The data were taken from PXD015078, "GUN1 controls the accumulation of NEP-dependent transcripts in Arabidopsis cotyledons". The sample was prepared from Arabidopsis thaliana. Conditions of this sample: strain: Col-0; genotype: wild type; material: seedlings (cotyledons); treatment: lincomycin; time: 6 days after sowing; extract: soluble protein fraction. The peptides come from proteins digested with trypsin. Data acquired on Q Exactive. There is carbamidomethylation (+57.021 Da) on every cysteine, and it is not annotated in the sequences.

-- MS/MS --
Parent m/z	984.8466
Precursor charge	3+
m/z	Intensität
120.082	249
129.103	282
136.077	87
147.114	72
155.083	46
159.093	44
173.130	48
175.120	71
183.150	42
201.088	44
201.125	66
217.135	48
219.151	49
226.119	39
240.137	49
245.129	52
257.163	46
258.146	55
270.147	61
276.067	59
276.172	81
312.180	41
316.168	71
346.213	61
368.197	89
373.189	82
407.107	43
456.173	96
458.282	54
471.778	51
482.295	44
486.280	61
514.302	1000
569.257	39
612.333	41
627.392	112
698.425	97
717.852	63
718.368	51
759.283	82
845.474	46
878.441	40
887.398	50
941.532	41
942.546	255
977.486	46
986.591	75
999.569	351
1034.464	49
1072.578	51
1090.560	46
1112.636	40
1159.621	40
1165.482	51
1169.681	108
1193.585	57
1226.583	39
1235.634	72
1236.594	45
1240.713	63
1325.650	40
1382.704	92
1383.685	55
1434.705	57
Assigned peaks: 514.302: y(5), 999.569: y(10), 129.103: y(1)-H2O, 942.546: y(9), 120.082: immonium F, 627.392: y(6), 1169.681: y(12), 698.425: y(7), 368.197: internal-PAAQ, 373.189: internal-GPFA, 276.172: internal-FK, 147.114: y(1), 316.168: internal-PFA, 201.125: b(2), 717.852: b(13) 2+, 1240.713: y(13), 270.147: b(3)-H2O, 346.213: y(3), 276.067: internal-CD, 1434.705: b(13), 258.146: y(2)-NH3, 245.129: internal-PF, 471.778: y(9) 2+, 240.137: internal-PAA, 217.135: internal-PF-CO, 173.130: a(2), 257.163: y(2)-H2O, 977.486: b(18) 2+, 155.083: internal-PG, 407.107: internal-CDM
Leading candidate: LSSLFKPGETVCDMFAGIGPFAIPAAQK
Reliability: firm
Elemental formula: C135H210N32O38S2; Monoisotopic mass: 2951.4925 Da; Precursor mass error: +8.6 ppm; Intensity explained: 67%; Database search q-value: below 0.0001; Observed mass: 2951.518 Da